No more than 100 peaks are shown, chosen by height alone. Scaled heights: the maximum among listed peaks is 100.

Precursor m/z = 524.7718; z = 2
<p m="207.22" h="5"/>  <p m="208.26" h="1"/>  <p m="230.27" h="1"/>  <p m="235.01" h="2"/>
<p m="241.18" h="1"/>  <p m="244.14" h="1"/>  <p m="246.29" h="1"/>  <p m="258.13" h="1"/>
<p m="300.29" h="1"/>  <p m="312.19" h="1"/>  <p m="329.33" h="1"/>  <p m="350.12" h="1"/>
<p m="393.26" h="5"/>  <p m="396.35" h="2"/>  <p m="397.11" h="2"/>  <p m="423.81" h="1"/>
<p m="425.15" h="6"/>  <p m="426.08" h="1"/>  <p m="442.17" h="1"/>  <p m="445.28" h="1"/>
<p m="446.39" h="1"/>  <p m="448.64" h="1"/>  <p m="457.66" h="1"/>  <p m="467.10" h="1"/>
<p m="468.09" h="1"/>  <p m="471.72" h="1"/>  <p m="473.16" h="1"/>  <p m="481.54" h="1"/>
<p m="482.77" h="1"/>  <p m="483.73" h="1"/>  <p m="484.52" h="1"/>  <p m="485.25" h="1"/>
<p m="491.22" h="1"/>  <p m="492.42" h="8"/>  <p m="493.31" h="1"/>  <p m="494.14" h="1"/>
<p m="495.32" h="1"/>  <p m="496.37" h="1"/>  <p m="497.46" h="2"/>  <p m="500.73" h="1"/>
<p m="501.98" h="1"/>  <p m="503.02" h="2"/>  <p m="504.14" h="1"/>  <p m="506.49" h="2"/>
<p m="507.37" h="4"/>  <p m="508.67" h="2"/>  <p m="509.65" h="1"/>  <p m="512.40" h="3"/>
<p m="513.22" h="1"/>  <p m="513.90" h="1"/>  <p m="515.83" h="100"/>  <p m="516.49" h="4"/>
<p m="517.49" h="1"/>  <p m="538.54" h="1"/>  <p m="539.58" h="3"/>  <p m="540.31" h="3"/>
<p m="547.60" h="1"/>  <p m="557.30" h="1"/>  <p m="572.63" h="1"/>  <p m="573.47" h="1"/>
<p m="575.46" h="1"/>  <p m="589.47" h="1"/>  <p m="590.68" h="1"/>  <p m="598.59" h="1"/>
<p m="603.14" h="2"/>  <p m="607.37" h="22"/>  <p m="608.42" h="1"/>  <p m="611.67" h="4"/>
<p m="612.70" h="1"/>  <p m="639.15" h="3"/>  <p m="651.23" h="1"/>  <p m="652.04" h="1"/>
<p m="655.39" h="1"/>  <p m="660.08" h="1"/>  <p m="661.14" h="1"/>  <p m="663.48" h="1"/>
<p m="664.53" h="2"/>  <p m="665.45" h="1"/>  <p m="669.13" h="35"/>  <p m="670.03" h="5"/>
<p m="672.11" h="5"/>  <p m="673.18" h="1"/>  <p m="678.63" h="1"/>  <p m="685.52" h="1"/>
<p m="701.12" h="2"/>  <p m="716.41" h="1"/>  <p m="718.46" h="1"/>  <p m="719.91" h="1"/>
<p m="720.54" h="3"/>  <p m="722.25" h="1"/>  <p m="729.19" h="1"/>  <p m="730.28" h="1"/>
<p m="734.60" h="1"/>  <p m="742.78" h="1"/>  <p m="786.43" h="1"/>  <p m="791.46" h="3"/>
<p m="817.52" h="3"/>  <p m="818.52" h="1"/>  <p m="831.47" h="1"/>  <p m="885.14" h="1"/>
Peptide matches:
1. QEALDVM(ox)VK, confident
Mods: oxidation on M7
Theoretical neutral mass: 1047.5270 Da
Error: +1.9 ppm
Cleavages seen: 5 of 8
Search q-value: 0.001
Order not fixed by the main ion series: Q1-E2, M7-K9
Explained peaks: 393.26 (y3) | 396.35 (y7^2+) | 425.15 (b4-NH3) | 426.08 (b4-NH3 13C) | 492.42 (y4) | 493.31 (y4 13C) | 515.83 (precursor-H2O^2+) | 540.31 (b5-NH3) | 607.37 (y5) | 608.42 (y5 13C) | 720.54 (y6) | 791.46 (y7)

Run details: This sample is of Magallana gigas origin. Conditions of this sample: material: gill mitochondria. The digest was prepared with trypsin. The fragmentation method was CID. MS2 resolution: low (0.5 m/z tolerance).